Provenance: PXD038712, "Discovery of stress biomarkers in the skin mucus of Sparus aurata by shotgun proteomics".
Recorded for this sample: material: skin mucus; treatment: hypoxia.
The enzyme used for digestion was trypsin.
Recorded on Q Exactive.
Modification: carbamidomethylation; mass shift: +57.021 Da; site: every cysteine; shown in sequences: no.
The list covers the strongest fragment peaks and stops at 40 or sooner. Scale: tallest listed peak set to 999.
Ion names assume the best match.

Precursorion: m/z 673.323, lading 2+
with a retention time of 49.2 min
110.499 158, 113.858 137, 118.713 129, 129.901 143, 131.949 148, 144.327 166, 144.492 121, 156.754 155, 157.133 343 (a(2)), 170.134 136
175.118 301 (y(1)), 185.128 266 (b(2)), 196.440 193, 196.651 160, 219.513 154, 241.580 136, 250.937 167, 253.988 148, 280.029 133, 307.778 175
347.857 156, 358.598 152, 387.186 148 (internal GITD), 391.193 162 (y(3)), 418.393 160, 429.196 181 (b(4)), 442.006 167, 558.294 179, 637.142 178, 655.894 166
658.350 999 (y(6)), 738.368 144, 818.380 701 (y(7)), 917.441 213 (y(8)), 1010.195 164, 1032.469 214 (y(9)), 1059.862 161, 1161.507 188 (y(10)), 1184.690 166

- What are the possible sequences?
  LAEDVCPGITDR
Estimated probability: 0.99
Runners-up: none

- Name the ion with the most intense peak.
  m/z 658.350 is due to y(6), that is, the last 6 residues (PGITDR), charge 1+.